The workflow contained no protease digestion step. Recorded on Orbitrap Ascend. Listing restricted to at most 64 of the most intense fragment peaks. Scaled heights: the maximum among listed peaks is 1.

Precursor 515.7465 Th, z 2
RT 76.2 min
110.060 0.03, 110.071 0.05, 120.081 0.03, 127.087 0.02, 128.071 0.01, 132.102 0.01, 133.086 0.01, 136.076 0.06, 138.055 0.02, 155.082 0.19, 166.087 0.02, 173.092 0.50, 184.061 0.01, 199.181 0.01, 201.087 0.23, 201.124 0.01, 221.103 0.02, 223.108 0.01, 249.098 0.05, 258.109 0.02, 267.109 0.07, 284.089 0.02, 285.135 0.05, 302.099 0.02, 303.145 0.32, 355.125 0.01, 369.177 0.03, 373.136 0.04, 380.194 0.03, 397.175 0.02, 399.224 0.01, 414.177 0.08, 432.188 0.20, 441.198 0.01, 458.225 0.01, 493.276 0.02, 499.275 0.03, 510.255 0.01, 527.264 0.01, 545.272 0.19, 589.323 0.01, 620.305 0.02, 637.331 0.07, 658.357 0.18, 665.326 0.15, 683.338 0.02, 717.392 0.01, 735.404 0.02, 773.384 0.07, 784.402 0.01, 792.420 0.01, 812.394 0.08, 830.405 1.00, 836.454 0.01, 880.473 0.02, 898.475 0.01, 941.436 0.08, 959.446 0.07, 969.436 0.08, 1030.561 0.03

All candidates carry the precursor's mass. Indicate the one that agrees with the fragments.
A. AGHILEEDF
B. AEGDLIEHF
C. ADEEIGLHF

The answer is B.

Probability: 0.99
Matched peaks: 830.405 = y7, 173.092 = a2, 303.145 = y2, 201.087 = b2, 432.188 = y3, 545.272 = y4, 658.357 = y5, 414.177 = y3-H2O, 812.394 = y7-H2O, 941.436 = y8-H2O, 773.384 = y6, 959.446 = y8, 267.109 = int EH, 249.098 = int EH-H2O, 110.071 = imm(H), 285.135 = y2-H2O, 373.136 = b4, 380.194 = int IEH, 120.081 = imm(F), 258.109 = b3, 166.087 = y1, 284.089 = int EGD-H2O, 302.099 = int EGD, 493.276 = int LIEH, 399.224 = int GDLI, 355.125 = b4-H2O, 527.264 = y4-H2O